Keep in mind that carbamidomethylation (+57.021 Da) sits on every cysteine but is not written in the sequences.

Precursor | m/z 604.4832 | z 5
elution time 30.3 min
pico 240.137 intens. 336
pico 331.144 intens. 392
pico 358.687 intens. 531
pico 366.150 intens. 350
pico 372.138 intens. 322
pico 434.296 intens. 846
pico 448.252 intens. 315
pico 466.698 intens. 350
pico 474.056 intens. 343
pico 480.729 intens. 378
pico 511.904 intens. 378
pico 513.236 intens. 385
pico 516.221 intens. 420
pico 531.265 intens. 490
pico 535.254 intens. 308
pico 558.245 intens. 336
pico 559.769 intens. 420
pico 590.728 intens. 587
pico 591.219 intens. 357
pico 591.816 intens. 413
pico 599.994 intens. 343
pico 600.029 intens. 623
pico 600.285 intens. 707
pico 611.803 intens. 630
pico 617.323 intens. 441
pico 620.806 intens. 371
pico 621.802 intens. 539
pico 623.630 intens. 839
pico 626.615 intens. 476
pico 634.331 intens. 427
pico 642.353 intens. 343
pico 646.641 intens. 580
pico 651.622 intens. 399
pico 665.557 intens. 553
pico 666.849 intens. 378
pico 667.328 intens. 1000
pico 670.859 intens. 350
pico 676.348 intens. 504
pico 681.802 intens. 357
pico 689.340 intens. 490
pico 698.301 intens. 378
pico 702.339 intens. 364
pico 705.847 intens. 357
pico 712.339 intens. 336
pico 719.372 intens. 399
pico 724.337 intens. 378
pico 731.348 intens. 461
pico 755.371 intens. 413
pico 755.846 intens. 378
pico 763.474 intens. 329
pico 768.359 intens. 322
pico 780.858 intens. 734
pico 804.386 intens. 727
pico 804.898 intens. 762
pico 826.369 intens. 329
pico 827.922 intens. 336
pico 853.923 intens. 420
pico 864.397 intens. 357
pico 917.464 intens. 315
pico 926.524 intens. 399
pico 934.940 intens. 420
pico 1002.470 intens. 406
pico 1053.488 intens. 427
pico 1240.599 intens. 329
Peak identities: {"676.348": "y5", "1240.599": "y10", "620.806": "y10²⁺", "689.340": "y11²⁺", "804.386": "y13²⁺", "853.923": "y14²⁺", "646.641": "y16³⁺", "702.339": "b6", "755.846": "b13²⁺", "611.803": "y10-H2O²⁺"}
Peptide: SSWQRGDTYACVVMHEALHNHYTQK [strong, 90%]
Formula: C130H192N40O40S2; Calculated mass: 3017.3661 Da; Error: +4.5 ppm; Explained intensity: 17%; Backbone bonds with an ion: 8 of 24; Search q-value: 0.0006; Measured neutral mass: 3017.380 Da; Residues the ladder does not order: S1-G6, D7-Y9, A10-C11, E16-N20, H21-K25

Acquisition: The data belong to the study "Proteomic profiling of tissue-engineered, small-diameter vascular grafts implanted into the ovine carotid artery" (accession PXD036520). Species sampled: Ovis aries. Protease for the digest: trypsin. Instrument for these spectra: timsTOF Pro.